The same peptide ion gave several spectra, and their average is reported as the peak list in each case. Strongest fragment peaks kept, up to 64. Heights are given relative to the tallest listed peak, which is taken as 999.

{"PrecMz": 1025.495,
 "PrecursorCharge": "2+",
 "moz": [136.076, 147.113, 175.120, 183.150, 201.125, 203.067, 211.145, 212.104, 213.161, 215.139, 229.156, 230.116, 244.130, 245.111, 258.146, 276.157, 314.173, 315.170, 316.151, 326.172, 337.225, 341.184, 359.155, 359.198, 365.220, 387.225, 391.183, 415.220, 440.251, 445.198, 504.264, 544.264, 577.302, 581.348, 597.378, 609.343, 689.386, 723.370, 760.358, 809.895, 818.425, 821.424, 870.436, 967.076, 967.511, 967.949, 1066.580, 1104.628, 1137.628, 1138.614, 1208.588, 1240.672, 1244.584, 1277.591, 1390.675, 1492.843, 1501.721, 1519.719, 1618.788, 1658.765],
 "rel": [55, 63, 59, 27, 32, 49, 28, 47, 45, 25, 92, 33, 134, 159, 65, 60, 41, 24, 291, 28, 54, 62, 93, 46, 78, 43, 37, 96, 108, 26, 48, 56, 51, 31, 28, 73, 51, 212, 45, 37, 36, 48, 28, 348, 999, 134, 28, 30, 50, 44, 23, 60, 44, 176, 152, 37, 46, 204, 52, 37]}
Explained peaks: 316.151: b3 | 415.220: b4 | 258.146: y2-H2O | 147.113: y1 | 276.157: y2 | 544.264: b5 | 689.386: y6 | 203.067: b2 | 504.264: y4 | 387.225: a4 | 391.183: y3 | 818.425: y7
Proposed peptide: SDLVELC[+57.0215]LAAC[+57.0215]EGKLDEK
ID confidence: 99%
Mods: carbamidomethylation on C7 and carbamidomethylation on C11 | Calculated mass: 2048.9758 Da | Intensity explained: 17% | Cleavages seen: 10 of 17 | Order not shown by the fragments: S1-D2, L6-C11, G13-K14

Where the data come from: Organism(s): Escherichia coli. Ions fragmented via HCD.